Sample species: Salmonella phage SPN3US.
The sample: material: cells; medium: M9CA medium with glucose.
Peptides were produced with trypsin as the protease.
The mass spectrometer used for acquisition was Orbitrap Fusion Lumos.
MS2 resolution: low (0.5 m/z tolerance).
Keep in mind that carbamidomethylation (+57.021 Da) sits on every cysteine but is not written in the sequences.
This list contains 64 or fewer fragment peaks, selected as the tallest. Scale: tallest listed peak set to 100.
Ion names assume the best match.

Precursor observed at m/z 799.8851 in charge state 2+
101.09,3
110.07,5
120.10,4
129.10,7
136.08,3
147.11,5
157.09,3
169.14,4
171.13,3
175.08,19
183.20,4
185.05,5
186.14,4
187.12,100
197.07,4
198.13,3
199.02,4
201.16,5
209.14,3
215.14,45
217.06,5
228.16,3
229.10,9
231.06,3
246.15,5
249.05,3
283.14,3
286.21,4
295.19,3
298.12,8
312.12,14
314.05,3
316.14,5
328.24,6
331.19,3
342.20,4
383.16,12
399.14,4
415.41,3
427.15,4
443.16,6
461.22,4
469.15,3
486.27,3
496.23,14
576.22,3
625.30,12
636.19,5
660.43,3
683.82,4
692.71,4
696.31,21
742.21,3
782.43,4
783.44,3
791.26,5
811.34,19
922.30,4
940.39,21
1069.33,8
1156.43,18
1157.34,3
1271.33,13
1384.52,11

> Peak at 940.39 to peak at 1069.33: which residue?
Spacing 128.94 -> glutamate (E), residue mass 129.04.

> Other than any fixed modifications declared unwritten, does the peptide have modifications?
No.

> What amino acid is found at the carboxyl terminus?
Arginine, symbol R.

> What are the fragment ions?
- 110.07: imm H
- 157.09: y1-H2O
- 175.08: y1
- 187.12: a2
- 197.07: b2-H2O
- 215.14: b2
- 312.12: y2
- 328.24: b3
- 383.16: y3
- 443.16: b4
- 496.23: y4
- 625.30: y5
- 636.19: y11++
- 692.71: y12++
- 696.31: y6
- 811.34: y7
- 922.30: y8-H2O
- 940.39: y8
- 1069.33: y9
- 1156.43: y10
- 1157.34: y10 13C
- 1271.33: y11
- 1384.52: y12

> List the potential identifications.
1. TILDSEEDAELAHR: 0.99

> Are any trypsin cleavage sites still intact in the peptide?
None.

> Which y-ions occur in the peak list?
y1, y2, y3, y4, y5, y6, y7, y8, y9, y10, y11 and y12.